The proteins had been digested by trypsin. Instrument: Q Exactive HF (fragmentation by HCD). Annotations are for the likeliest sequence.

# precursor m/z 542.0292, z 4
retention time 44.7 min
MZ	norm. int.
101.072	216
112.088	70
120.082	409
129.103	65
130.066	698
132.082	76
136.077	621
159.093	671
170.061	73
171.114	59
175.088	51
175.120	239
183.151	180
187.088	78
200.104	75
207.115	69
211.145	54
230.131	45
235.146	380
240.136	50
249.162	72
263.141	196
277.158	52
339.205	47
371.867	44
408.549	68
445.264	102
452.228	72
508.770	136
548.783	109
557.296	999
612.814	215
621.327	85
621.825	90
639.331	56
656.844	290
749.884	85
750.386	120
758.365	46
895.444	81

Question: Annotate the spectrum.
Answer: 175.120 y1 +R | 445.264 y3 +NR | 452.228 y7^2 | 508.770 y8^2 +L | 557.296 y9^2 +P | 371.867 y9^3 | 621.327 y10^2 +Q | 656.844 y11^2 +A | 749.884 y12^2 +W | 895.444 y15^2 +GSF | 263.141 b2 +VY | 758.365 y6-17 | 548.783 y9-17^2 | 612.814 y10-17^2 | 235.146 a2 | 171.114 internal IG | 183.151 internal PL-28 | 200.104 internal AQ | 211.145 internal PL | 249.162 internal YI-28 | 277.158 internal YI | 339.205 internal QPL | 101.072 Q immonium | 112.088 R-17 immonium | 120.082 F immonium | 136.077 Y immonium | 159.093 W immonium | 621.825 y10^2 isotope | 750.386 y12^2 isotope

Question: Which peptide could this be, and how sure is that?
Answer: VYIGSFWAQPLQNTDNRR
Probability: 99%

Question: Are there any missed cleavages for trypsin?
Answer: 1 found, after R17.

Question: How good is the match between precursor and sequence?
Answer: A theoretical m/z of 542.0276 puts the error at +2.9 ppm.

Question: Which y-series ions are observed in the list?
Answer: y1, y3, y7, y8, y9, y10, y11, y12 and y15.